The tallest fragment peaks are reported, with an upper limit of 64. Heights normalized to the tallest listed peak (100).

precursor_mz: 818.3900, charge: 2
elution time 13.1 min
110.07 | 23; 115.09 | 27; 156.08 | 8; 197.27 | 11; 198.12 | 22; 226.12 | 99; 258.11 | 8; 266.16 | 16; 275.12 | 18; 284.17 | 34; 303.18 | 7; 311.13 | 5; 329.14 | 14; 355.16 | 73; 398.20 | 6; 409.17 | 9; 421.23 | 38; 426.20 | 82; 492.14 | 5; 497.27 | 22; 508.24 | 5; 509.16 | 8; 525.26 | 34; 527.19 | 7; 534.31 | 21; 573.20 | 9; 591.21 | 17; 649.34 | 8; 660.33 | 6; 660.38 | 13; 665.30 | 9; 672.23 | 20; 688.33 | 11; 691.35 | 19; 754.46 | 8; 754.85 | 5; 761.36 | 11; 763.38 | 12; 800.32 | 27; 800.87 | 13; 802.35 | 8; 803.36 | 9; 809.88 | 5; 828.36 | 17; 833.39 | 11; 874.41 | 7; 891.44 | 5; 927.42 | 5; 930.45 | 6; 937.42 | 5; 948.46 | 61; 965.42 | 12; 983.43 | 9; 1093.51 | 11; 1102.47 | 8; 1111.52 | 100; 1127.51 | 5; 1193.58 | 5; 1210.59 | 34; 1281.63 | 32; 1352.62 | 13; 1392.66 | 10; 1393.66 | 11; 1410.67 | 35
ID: PQEAVYGQNDIHHK, probability 90%
Molecular formula: C71H106N22O23
Precursor error: -9.0 ppm
Explained intensity: 75%
Cleavages seen: 11 of 13
Source protein: Ras GTPase-activating protein-binding protein 2 (G3BP2, Q9UN86)
Measured neutral mass: 1634.765 Da
Residues whose order the peaks leave open: P1-Q2, H13-K14
Annotated peaks: y2 = 284.17, y3 = 421.23, y4 = 534.31, y5 = 649.34, y6 = 763.38, y7 = 891.44, y8 = 948.46, y9 = 1111.52, y10 = 1210.59, y11 = 1281.63, y12 = 1410.67, b2 = 226.12, b3 = 355.16, b4 = 426.20, b5 = 525.26, b6 = 688.33, b10 = 1102.47, b12 = 1352.62, y2-H2O = 266.16, y7-NH3 = 874.41, y8-H2O = 930.45, y9-H2O = 1093.51, y12-H2O = 1392.66, y13-NH3^2 = 761.36, b4-NH3 = 409.17, b5-NH3 = 508.24, a2 = 198.12, a4 = 398.20, a5 = 497.27, a6 = 660.33, precursor-NH3^2 = 809.88, internal QE = 258.11, internal HH = 275.12, internal QEA-H2O = 311.13, internal QEA = 329.14, imm. H = 110.07, y12-H2O+i = 1393.66

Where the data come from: The sample material stems from Homo sapiens. Recorded for this sample: strain: HEK293; material: cells; extract: total proteome; method: SILAC labelling; fraction: 11. The peptides come from proteins digested with trypsin. Tandem mass spectra were obtained by HCD.